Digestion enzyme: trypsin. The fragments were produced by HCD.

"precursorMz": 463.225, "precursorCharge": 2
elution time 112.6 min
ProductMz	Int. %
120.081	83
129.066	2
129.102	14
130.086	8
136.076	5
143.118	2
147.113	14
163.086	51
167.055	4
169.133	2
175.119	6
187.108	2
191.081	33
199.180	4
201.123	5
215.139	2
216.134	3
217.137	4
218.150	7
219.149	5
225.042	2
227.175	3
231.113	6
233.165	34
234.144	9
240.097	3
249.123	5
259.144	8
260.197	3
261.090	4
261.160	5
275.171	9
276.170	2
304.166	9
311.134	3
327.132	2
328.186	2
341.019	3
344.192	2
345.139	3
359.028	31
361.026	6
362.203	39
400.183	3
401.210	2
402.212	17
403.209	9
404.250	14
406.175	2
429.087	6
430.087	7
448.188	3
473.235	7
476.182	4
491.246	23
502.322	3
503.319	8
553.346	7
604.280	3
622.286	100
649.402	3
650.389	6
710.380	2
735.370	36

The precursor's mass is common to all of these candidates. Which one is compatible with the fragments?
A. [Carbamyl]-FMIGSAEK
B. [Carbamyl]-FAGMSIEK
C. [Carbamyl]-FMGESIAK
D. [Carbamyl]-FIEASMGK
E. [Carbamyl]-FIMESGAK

Option E: [Carbamyl]-FIMESGAK.

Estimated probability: 99%
Labelled peaks:
- immonium F, 120.08
- int(GA), 129.07
- y1-H2O+, 129.10
- y1-NH3+, 130.09
- y1+, 147.11
- a1+, 163.09
- b1+, 191.08
- y2-NH3+, 201.12
- y2+, 218.15
- int(ME), 261.09
- y3+, 275.17
- a2+, 276.17
- b2+, 304.17
- y4-H2O+, 344.19
- int(ESGA), 345.14
- y4+, 362.20
- y5-H2O+, 473.24
- y5+, 491.25
- y6-H2O+, 604.28
- y6+, 622.29
- y7+, 735.37